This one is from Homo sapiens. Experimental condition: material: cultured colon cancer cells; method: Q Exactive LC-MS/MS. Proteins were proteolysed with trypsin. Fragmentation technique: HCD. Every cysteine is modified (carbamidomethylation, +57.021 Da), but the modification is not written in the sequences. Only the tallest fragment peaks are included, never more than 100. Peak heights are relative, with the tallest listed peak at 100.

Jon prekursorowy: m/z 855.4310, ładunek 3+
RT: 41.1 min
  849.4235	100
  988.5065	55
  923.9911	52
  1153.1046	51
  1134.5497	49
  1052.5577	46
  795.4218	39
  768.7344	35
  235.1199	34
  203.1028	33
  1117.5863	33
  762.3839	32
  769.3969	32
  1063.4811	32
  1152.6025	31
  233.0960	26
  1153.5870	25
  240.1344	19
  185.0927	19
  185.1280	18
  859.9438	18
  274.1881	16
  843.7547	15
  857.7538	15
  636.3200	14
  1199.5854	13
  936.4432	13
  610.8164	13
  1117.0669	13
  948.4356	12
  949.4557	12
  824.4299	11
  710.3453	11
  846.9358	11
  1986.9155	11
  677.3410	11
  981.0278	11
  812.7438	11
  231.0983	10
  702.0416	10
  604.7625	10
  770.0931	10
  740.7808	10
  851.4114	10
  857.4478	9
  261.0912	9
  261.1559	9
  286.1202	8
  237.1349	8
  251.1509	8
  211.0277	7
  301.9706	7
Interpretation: EMAEKEKEKIEREKEELMER (fairly high, 90%)
Modifications: none
Theoretical neutral mass: 2563.2622 Da
Precursor mass error: +3.5 ppm
Bonds covered: 6 of 19
Source protein: Moesin (MSN, P26038)
Position in protein: 331-350
Peaks accounted for: y12 2+ 795.42, y13 2+ 859.94, y14 2+ 923.99, y15 2+ 988.51, y16 2+ 1052.56, y18 2+ 1152.60, y18 3+ 768.73, b2 261.09, a2 233.10, parent-H2O 3+ 849.42, y18 2+ isotope 1153.10